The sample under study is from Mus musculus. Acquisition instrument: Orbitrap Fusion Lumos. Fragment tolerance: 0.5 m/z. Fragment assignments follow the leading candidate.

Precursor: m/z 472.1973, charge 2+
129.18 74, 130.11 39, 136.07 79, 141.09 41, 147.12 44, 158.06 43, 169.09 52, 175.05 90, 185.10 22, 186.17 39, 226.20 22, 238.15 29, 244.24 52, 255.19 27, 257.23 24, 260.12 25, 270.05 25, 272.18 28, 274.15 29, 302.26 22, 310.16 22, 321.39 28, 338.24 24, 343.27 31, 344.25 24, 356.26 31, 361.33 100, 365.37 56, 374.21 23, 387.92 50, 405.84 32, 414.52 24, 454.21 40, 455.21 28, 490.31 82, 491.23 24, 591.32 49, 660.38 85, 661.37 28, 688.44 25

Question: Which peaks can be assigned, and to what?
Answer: {"y1 +R": 175.05, "y2 +V": 274.15, "y3 +S": 361.33, "y4 +E": 490.31, "y5 +T": 591.32, "b2 +AN": 186.17, "b4 +S[Phospho]T": 454.21, "y2-17": 257.23, "y6-98": 660.38, "y7-98^2": 387.92, "b2-17": 169.09, "b3-98": 255.19, "b4-98": 356.26, "a2": 158.06, "y4 13C": 491.23, "y6-98 13C": 661.37}

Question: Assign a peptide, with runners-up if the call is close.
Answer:
#1 ANS[Phospho]TESVR, probability 0.98

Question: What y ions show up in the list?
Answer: y1, y2, y3, y4 and y5.

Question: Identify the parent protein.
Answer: Neogenin (Neo1, P97798), residues 1328 to 1335.

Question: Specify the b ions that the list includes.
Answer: b2 and b4.

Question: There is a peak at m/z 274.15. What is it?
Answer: At m/z 274.15 the ion is y2, which denotes the last 2 residues (VR), charge 1+.